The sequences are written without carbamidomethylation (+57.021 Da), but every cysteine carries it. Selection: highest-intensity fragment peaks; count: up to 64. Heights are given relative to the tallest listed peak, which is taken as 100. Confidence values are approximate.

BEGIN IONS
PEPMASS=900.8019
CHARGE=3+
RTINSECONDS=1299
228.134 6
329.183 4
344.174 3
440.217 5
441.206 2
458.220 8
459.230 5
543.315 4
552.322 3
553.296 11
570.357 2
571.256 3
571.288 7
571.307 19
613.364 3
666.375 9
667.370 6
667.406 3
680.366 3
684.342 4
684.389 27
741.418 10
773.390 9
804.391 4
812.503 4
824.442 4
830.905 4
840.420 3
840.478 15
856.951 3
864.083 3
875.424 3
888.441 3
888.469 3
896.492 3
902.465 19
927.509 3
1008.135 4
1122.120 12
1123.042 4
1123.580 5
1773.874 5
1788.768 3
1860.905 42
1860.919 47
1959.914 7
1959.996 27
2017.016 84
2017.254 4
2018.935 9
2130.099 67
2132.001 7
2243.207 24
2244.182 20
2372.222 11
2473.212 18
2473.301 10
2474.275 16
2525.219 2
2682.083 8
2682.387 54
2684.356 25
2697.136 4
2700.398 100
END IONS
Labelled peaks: y6 = 804.391, y7 +A = 875.424, y13 2+ = 773.390, y14 2+ +D = 830.905, y15 +I = 1773.874, y16 +S = 1860.919, y17 +V = 1959.996, y18 +G = 2017.016, y19 +L = 2130.099, y20 +I = 2243.207, y21 +E = 2372.222, y22 +T = 2473.301, b2 +LN = 228.134, b3 +T = 329.183, b4 +E = 458.220, b5 +I = 571.307, b6 +L = 684.389, b7 +G = 741.418, b8 +V = 840.478, b9 +S = 927.509, b16 2+ = 856.951, b4-H2O = 440.217, b4-NH3 = 441.206, b5-H2O = 553.296, b6-H2O = 666.375, b6-NH3 = 667.370, a5 = 543.315, precursor = 2700.398
Assignment: LNTEILGVSIDSVFSHLAWVQTDR, probability 99%
Mods: none
Chemical formula: C121H190N32O38
Monoisotopic mass: 2699.3919 Da
Mass error: -3.0 ppm
Intensity explained: 62%
Bonds covered: 13 of 23
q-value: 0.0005
Protein's organism: Oryza sativa
Precursor neutral mass: 2699.384 Da

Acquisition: Sample organism: Oryza sativa. Sample conditions: strain: Zhonghua 11; genotype: pAct::DNR1-Flag transgenic; treatment: anti-Flag co-immunoprecipitation of DNR1-Flag; extract: anti-Flag immunoprecipitate, gel band. The digest was prepared with trypsin. These are CID spectra acquired on autoflex.